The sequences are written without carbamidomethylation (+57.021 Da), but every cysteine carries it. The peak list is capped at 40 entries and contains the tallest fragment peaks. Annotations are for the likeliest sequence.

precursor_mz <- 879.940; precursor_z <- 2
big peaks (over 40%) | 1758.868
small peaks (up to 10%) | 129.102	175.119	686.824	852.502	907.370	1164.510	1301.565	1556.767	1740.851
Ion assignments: 175.119: y1 | 852.502: y8 | 907.370: b9 | 1164.510: b12 | 1301.565: b13 | 1758.868: parent
What it could be:
* AAAGELQEDSGLHVLAR with a sodium ion in place of a proton (+21.982 Da) (unlocalised)	low, 40%
Precursor neutral mass: 1757.865 Da

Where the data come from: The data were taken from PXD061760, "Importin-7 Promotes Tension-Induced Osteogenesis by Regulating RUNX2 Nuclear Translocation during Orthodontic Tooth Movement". The sample was sourced from Rattus norvegicus. Sample conditions: material: bone marrow mesenchymal stem cells (lysate); pull-down: IgG control; extract: immunoprecipitate. Digestion was done with trypsin. Instrument = Q Exactive. Note that fragments of known charge are reported as if singly charged.